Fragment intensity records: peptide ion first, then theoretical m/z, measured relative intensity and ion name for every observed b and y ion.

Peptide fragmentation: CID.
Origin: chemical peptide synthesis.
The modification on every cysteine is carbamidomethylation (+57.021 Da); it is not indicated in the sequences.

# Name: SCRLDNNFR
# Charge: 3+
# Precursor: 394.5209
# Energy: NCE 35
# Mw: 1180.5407
467.746 100 y7^2+
373.666 92 b6^2+
316.645 55 b5^2+
547.762 54 y8^2+
322.187 41 y2
550.273 39 y4
436.230 35 y3
248.070 16 b2
404.171 14 b3
632.282 13 b5
517.255 12 b4
665.300 10 y5
175.119 9 y1
275.640 9 y4^2+
430.688 9 b7^2+
202.589 8 b3^2+
259.131 6 b4^2+
333.154 5 y5^2+
218.619 2 y3^2+
746.325 2 b6
778.384 1 y6
504.222 1 b8^2+
161.597 1 y2^2+
860.368 1 b7

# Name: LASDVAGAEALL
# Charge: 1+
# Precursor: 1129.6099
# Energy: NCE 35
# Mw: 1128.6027
998.515 100 b11
885.431 60 b10
814.394 26 b9
685.352 11 b8
644.361 4 y7
614.314 4 b7
743.430 3 y8
557.293 3 b6
573.324 2 y6
945.489 2 y10
486.256 1 b5
1016.526 1 y11
858.457 1 y9
516.303 1 y5
445.266 1 y4
387.187 1 b4

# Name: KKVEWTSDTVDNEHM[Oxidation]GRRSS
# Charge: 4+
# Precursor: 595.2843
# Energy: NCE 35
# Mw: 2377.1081
803.847 100 y14^2+
760.331 69 y13^2+
652.294 59 y11^2+
545.246 40 y9^2+
702.818 39 y12^2+
602.760 35 y10^2+
772.435 19 b6
468.881 18 y12^3+
488.225 17 y8^2+
538.275 17 b9^2+
854.371 15 y15^2+
569.917 15 y15^3+
356.266 15 b3
487.751 14 b8^2+
671.388 14 b5
677.318 14 b17^3+
507.223 12 y13^3+
562.306 12 y5
645.322 11 b11^2+
386.721 9 b6^2+
423.704 9 y7^2+
485.308 9 b4
947.411 9 y16^2+
557.265 8 b14^3+
511.579 8 b13^3+
435.198 7 y11^3+
729.352 7 b18^3+
392.208 6 b10^3+
430.237 6 b7^2+
430.551 6 b11^3+
707.980 5 y18^3+
974.494 5 b8
625.284 4 b16^3+
758.362 4 b19^3+
766.865 4 b13^2+
859.467 3 b7
355.174 3 y6^2+
468.565 3 b12^3+
846.400 3 y7
402.176 3 y10^3+
505.284 3 y4
336.197 3 b5^2+
835.394 3 b14^2+
709.341 2 y6
606.277 2 b15^3+
975.443 2 y8
631.943 2 y16^3+
1075.542 2 b9
363.833 2 y9^3+
257.197 2 b2
224.467 1 b5^3+
587.809 1 b10^2+
243.158 1 b4^2+
1093.524 1 b18^2+
349.183 1 y3
1061.466 1 y18^2+
1011.932 1 y17^2+
258.150 1 b6^3+
253.146 1 y4^2+
359.185 1 b9^3+
325.503 1 b8^3+
193.082 1 y2
287.161 1 b7^3+
1289.637 1 b11
1174.610 1 b10
188.107 1 y5^3+
237.119 1 y6^3+
937.423 1 b16^2+
1089.485 1 y9
169.100 1 y4^3+
1015.473 1 b17^2+
1125.514 1 y19^2+
175.095 1 y3^2+
1404.628 1 y12
178.636 1 b3^2+
1532.723 1 b13
1403.680 1 b12
1204.512 1 y10

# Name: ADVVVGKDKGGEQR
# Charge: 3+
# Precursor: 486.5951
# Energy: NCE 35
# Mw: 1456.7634
537.289 100 y10^2+
586.823 49 y11^2+
636.357 20 y12^2+
546.263 19 y5
286.140 16 b3
385.208 11 b4
674.358 5 y6
693.870 5 y13^2+
789.385 5 y7
303.178 4 y2
187.071 4 b2
459.244 4 y8^2+
578.304 4 b12^2+
337.683 3 y6^2+
395.196 3 y7^2+
784.420 2 b8
432.220 1 y3
273.635 1 y5^2+
912.515 1 b9
175.119 1 y1
489.242 1 y4
642.333 1 b13^2+
974.501 1 y9
541.298 1 b6
216.614 1 y3^2+
513.783 1 b11^2+
245.124 1 y4^2+
669.393 1 b7
917.480 1 y8
969.536 1 b10
1073.570 1 y10
152.092 1 y2^2+
1155.600 1 b12

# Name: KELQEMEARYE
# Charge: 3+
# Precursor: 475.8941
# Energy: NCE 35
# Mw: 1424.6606
667.305 100 y5
538.262 81 y4
628.330 66 b5
444.710 35 b7^2+
399.676 21 y6^2+
639.811 19 b10^2+
558.279 17 b9^2+
759.371 16 b6
467.225 15 y3
371.229 15 b3
499.287 14 b4
649.290 12 y10^2+
314.669 11 b5^2+
464.197 10 y7^2+
311.124 9 y2
798.345 9 y6
528.227 5 y8^2+
269.635 4 y4^2+
148.060 3 y1
480.229 3 b8^2+
258.145 2 b2
888.413 2 b7
250.147 2 b4^2+
584.769 2 y9^2+
927.388 1 y7
234.116 1 y3^2+
186.118 1 b3^2+
959.450 1 b8
129.576 1 b2^2+

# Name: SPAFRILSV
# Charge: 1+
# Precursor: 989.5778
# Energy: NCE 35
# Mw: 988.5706
559.299 100 b5
872.499 96 b8
785.467 81 b7
805.493 34 y7
672.383 27 b6
734.456 26 y6
587.388 15 y5
902.546 15 y8
403.198 14 b4
431.286 1 y4
318.202 1 y3

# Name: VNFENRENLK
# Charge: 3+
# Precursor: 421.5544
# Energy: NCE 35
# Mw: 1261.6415
582.294 100 y9^2+
525.272 96 y8^2+
214.119 19 b2
451.738 16 y7^2+
387.217 14 y6^2+
361.187 2 b3
490.230 1 b4
445.212 1 b7^2+
503.282 1 y4
330.195 1 y5^2+
558.775 1 b9^2+
374.240 1 y3
260.197 1 y2
147.113 1 y1
502.233 1 b8^2+
130.602 1 y2^2+
380.690 1 b6^2+
773.426 1 y6
604.273 1 b5
1003.459 1 b8
252.145 1 y4^2+

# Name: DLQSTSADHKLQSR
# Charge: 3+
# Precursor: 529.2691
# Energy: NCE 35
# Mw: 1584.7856
615.315 100 y11^2+
679.345 69 y12^2+
521.275 21 y9^2+
384.727 20 y6^2+
571.799 19 y10^2+
229.118 16 b2
444.209 11 b4
357.177 9 b3
477.759 7 y8^2+
478.209 7 b9^2+
662.828 7 b12^2+
503.294 5 y4
442.241 5 y7^2+
631.389 4 y5
768.448 3 y6
316.198 3 y5^2+
598.799 2 b11^2+
955.412 2 b9
703.326 2 b7
390.210 2 y3
632.289 2 b6
706.344 1 b13^2+
818.353 1 b8
545.257 1 b5
262.151 1 y2
883.474 1 y7
735.887 1 y13^2+
542.257 1 b10^2+
175.119 1 y1
252.150 1 y4^2+
1041.544 1 y9
195.608 1 y3^2+
1083.506 1 b10

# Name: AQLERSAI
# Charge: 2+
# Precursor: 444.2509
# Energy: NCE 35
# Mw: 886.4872
688.399 100 y6
408.732 82 y7^2+
378.704 49 b7^2+
200.103 41 b2
313.187 37 b3
575.315 31 y5
343.185 28 b6^2+
756.400 25 b7
132.102 7 y1
685.363 7 b6
203.139 6 y2
816.457 5 y7
598.331 5 b5
290.171 3 y3
288.161 3 y5^2+
299.669 2 b5^2+
446.272 1 y4

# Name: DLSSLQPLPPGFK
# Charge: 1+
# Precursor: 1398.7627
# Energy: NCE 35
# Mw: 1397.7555
545.308 100 y5
755.445 38 y7
448.255 7 y4
854.462 5 b8
1283.736 4 y12
1083.620 3 y10
996.588 3 y9
1252.657 3 b12
1170.652 2 y11
644.325 2 b6
741.378 2 b7
883.504 2 y8
951.515 2 b9
658.392 2 y6
1105.589 1 b11
516.266 1 b5
1048.567 1 b10
403.182 1 b4

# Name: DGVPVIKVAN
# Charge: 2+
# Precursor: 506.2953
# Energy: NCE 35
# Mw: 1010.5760
370.737 100 y7^2+
740.466 89 y7
272.124 28 b3
879.530 4 b9
544.345 3 y5
468.245 3 b5
431.261 2 y4
581.329 2 b6
173.056 1 b2
643.414 1 y6
440.269 1 b9^2+
420.271 1 y8^2+
808.493 1 b8
448.782 1 y9^2+
369.177 1 b4
709.424 1 b7
204.098 1 y2
404.750 1 b8^2+
303.166 1 y3
355.216 1 b7^2+
896.556 1 y9
322.211 1 y6^2+
839.535 1 y8

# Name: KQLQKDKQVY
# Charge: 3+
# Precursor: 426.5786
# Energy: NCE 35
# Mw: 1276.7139
409.208 100 y3
548.827 90 b9^2+
182.081 35 y1
371.216 14 b6^2+
575.317 12 y9^2+
511.287 11 y8^2+
652.330 9 y5
281.150 9 y2
390.716 8 y6^2+
129.084 8 b2^2+
435.264 6 b7^2+
454.745 4 y7^2+
326.669 3 y5^2+
257.161 2 b2
869.520 2 b7
626.398 2 b5
537.303 1 y4
185.626 1 b3^2+

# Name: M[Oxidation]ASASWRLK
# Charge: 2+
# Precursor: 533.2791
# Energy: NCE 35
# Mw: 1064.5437
847.478 100 y7
689.409 78 y5
760.446 72 y6
219.080 56 b2
424.243 44 y7^2+
602.377 34 y4
919.445 33 b8
416.298 23 y3
806.361 18 b7
306.112 15 b3
460.226 15 b8^2+
918.516 14 y8
403.684 7 b7^2+
260.197 7 y2
464.181 7 b5
380.727 4 y6^2+
377.149 4 b4
345.208 3 y5^2+
650.260 1 b6